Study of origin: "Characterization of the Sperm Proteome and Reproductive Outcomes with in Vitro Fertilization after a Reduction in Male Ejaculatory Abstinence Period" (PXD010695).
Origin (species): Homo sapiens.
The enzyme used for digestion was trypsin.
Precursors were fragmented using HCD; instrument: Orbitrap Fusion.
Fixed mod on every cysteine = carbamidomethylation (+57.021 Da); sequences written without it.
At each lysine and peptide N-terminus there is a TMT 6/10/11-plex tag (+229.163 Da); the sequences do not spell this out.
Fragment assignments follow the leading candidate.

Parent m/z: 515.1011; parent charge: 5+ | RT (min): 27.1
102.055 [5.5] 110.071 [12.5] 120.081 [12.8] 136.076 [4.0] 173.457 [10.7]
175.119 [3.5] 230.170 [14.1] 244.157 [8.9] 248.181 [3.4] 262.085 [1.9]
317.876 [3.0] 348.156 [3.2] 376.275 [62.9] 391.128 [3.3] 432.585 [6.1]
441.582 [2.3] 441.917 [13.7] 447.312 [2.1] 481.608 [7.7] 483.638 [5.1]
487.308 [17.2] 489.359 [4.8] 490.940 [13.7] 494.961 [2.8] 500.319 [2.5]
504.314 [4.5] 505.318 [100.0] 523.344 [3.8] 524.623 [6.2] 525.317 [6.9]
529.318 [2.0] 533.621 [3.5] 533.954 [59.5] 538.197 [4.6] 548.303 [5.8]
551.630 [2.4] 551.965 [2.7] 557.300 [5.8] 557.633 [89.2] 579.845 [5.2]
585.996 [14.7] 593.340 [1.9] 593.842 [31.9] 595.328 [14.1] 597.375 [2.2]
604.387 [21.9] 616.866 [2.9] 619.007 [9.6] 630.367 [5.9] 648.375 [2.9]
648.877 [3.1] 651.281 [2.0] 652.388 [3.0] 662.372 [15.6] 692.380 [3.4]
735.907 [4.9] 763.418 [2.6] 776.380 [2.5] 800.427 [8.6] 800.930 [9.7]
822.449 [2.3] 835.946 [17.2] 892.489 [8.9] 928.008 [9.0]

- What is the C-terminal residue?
  K, that is, lysine.

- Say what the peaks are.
  376.28 (y1 +K); 505.32 (y2 +E); 604.39 (y3 +V); 525.32 (b4^2); 593.84 (b5^2 +H); 662.37 (b6^2 +H); 441.92 (b6^3); 735.91 (b7^2 +F); 490.94 (b7^3); 800.43 (b8^2 +E); 533.95 (b8^3); 835.95 (b9^2 +A); 557.63 (b9^3); 892.49 (b10^2 +I); 595.33 (b10^3); 928.01 (b11^2 +A); 619.01 (b11^3); 487.31 (y2-18); 244.16 (y2-18^2); 348.16 (internal FEA); 102.06 (imm. E); 110.07 (imm. H); 120.08 (imm. F); 230.17 (whole tag); 800.93 (b8^2 M+1)

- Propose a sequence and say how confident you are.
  {"FWKEHHFEAIALVEK": "confident, 99%"}

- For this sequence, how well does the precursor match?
  The calculated value is m/z 515.0996, and the resulting error is +2.8 ppm.

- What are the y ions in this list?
  y1, y2 and y3.

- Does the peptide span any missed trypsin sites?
  1, after K3.